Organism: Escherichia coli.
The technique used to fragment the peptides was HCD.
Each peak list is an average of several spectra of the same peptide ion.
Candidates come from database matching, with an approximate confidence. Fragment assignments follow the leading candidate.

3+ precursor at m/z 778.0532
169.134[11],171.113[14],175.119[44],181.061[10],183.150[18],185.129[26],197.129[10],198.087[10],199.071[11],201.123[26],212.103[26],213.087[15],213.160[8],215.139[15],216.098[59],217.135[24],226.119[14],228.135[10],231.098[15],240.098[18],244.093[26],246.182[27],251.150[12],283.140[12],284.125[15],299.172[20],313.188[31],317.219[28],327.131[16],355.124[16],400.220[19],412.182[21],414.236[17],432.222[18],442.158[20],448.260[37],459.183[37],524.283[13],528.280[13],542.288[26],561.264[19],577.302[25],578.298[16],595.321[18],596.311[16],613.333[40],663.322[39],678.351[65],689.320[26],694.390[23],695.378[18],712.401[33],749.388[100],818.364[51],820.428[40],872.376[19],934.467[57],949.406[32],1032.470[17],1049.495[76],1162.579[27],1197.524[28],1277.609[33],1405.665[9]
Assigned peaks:
246.18: y2 +VK
317.22: y3 +A
448.26: y4 +M
577.30: y5 +E
678.35: y6 +T
749.39: y7 +A
820.43: y8 +A
934.47: y9 +N
1049.50: y10 +D
1162.58: y11 +L
1277.61: y12 +D
1405.67: y13 +Q
185.13: b2 +LA
313.19: b3 +Q
414.24: b4 +T
613.33: b6 +QA
712.40: b7 +V
1032.47: y10-17
524.28: b5-18
595.32: b6-18
596.31: b6-17
694.39: b7-18
695.38: b7-17
171.11: internal AV
198.09: internal SQ-18
213.09: internal TE-18
216.10: internal SQ
231.10: internal TE
244.09: internal QD
299.17: internal QAV
400.22: internal TQAV
459.18: internal SQQD
578.30: y5+i
Proposed peptide: LAQTQAVSQQDLDNAATEMAVK
Posterior probability: 99%
Modified residues: none
Elemental formula: C96H162N28O37S
Theoretical neutral mass: 2331.1376 Da
Intensity explained: 62%